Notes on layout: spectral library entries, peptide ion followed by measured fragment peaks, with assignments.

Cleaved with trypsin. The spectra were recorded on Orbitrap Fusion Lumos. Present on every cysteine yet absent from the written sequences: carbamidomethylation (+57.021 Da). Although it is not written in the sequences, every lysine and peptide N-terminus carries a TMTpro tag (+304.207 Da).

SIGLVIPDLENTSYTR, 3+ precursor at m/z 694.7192
120.080/0.021
175.119/0.038 <y1>
185.092/0.049 <int PD-CO>
213.087/0.179 <int PD>
226.822/0.055
276.166/0.026 <y2>
305.213/0.022 <whole tag>
326.171/0.070 <int IPD>
338.221/0.028
392.246/0.083 <b1>
439.229/0.030 <y3>
451.319/0.050
455.213/0.053 <int PDLE>
505.329/0.070 <b2>
526.261/0.067 <y4>
562.351/0.421 <b3>
569.253/0.017 <int PDLEN>
598.282/0.087 <y10++>
627.309/0.062 <y5>
647.440/0.159 <a4>
674.433/0.031
675.434/1.000 <b4>
724.326/0.031 <y6-NH3>
741.351/0.179 <y6>
746.508/0.087 <a5>
747.431/0.018
773.504/0.022
774.503/0.773 <b5>
852.384/0.019 <y7-H2O>
853.376/0.024
870.393/0.159 <y7>
887.586/0.128 <b6>
983.476/0.229 <y8>
1081.479/0.024 <y9-NH3>
1098.504/0.161 <y9>
1177.547/0.029 <y10-H2O>
1178.540/0.043 <y10-NH3>
1195.556/0.589 <y10>
1308.639/0.019 <y11>
1309.639/0.026 <y11 isotope>
ID confidence: near certain, 99%

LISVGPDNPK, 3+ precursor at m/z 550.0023
167.055/0.096
213.086/0.143 <int PD>
221.084/0.183
225.042/0.235
226.821/0.179
239.094/0.497
270.108/0.144 <int GPD>
274.689/0.263 <y2++>
293.679/0.047
295.102/0.164
299.061/0.225
305.214/0.117 <whole tag>
313.113/0.057
314.684/0.338
327.129/0.108 <int PDN>
339.128/0.058
355.069/0.057
369.121/0.138
384.150/0.072 <int GPDN>
388.287/0.075
390.302/0.094 <a1>
418.297/0.393 <b1>
451.319/0.426 <y1>
531.381/0.324 <b2>
547.369/0.047
548.371/1.000 <y2>
590.416/0.043 <a3>
600.403/0.323 <b3-H2O>
617.407/0.048
618.413/0.570 <b3>
645.385/0.047 <y3-NH3>
662.414/0.083 <y3>
689.485/0.079 <a4>
699.470/0.164 <b4-H2O>
717.481/0.204 <b4>
774.502/0.351 <b5>
777.443/0.049 <y4>
788.410/0.089
939.503/0.071
986.581/0.102 <b7>
ID confidence: near certain, 99%

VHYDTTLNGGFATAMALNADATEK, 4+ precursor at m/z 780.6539
120.080/0.121 <Imm-F>
136.076/0.155 <Imm-Y>
226.817/0.309
305.214/0.117 <whole tag>
404.282/0.150 <b1>
410.218/0.121 <b4++>
451.319/1.000 <y1>
493.256/0.159
502.262/0.234 <b6-H2O++>
507.764/0.146
522.356/0.774
532.341/0.247
541.341/0.129 <b2>
555.284/0.296
579.298/0.161
580.362/0.355 <y2>
607.312/0.244
607.812/0.253
621.424/0.351
624.832/0.157 <b8++>
681.410/0.398 <y3>
681.851/0.665 <b10++>
692.462/0.281
693.836/0.172
741.390/0.152
752.446/0.163 <y4>
755.385/0.338 <b11++>
790.903/0.296 <b12++>
823.500/0.149
832.423/0.545 <b13-H2O++>
851.456/0.499
867.474/0.254 <y5>
867.941/0.195 <b14-H2O++>
868.443/0.270 <b14-H2O++ isotope>
876.947/0.133 <b14++>
938.505/0.092 <y6>
1014.520/0.226
1142.581/0.102 <y20-NH3++>
1399.765/0.103
1400.754/0.166
ID confidence: near certain, 99%

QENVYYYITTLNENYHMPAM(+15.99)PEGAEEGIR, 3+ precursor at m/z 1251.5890
110.071/0.131 <Imm-H>
136.075/0.142 <Imm-Y>
226.817/1.000
226.834/0.213
226.845/0.114
345.223/0.108 <y3>
432.169/0.067 <int YHM>
433.272/0.126 <b1>
469.747/0.123
474.266/0.091 <y4>
551.279/0.310
562.316/0.070 <b2>
632.811/0.141
676.355/0.175 <b3>
689.349/0.072
731.365/0.206 <y7>
747.430/0.086 <a4>
772.390/0.065
775.424/0.354 <b4>
938.486/0.385 <b5>
955.452/0.078
957.462/0.318 <y9>
1040.500/0.072 <y10-CH4SO>
1101.550/0.320 <b6>
1107.535/0.073
1111.536/0.079 <y11-CH4SO>
1153.557/0.107
1162.069/0.091
1167.558/0.097
1175.566/0.135 <b16++>
1208.584/0.880 <y12-CH4SO>
1230.259/0.180 <precursor-CH4SO+++>
1264.616/0.223 <b7>
1272.585/0.504 <y12>
1339.633/0.216 <y13-CH4SO>
1377.696/0.233 <b8>
1403.627/0.108 <y13>
1476.684/0.083 <y14-CH4SO>
1478.745/0.100 <b9>
2981.361/0.197
ID confidence: near certain, 99%